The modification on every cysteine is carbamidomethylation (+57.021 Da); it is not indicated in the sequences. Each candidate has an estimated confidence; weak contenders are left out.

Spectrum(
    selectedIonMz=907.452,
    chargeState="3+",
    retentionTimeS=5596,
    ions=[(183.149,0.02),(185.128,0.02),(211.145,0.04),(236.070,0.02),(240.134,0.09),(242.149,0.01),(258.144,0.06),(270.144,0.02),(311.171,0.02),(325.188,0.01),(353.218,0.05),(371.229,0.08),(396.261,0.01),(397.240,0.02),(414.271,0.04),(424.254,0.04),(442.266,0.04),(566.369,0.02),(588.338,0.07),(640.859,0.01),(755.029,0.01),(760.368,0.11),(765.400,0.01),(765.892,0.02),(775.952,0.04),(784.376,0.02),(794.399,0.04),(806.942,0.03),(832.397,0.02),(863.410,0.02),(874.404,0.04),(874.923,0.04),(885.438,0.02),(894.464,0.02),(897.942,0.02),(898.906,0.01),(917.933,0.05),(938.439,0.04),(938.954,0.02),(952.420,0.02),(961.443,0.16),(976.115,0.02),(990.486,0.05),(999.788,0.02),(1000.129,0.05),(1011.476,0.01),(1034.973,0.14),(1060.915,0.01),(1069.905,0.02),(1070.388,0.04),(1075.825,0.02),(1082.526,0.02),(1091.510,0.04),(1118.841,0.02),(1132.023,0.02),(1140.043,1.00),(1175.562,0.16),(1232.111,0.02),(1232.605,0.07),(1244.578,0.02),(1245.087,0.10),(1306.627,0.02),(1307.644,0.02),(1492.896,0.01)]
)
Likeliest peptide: ASVLAPLFSSCGPQQASRPGSTASSTR (confidence 90%)
Molecular formula: C113H186N36O40S
Theoretical neutral mass: 2719.3348 Da
Matched intensity: 66%
Peak identities: 183.149 -> int(PL-28), 185.128 -> int(LA), 211.145 -> int(PL), 240.134 -> b3-18, 258.144 -> b3, 353.218 -> b4-18, 371.229 -> b4, 414.271 -> a5, 424.254 -> b5-18, 442.266 -> b5, 765.892 -> y15(2+), 794.399 -> y16(2+), 863.410 -> y9, 874.404 -> y17(2+), 917.933 -> y18(2+), 952.420 -> y19-18(2+), 961.443 -> y19(2+), 1034.973 -> y20(2+), 1082.526 -> y21-18(2+), 1091.510 -> y21(2+), 1140.043 -> y22(2+), 1175.562 -> y23(2+), 1232.111 -> y24(2+)

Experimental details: Sampled organism(s): Homo sapiens. Conditions of this sample: run type: fraction series; material: cell lysate tryptic digest; method: 2D SCX-RP UHPLC-MS/MS, long gradients; fraction: SCX 100 mM salt step. The protein sample was treated with trypsin for digestion. Dissociation method: HCD.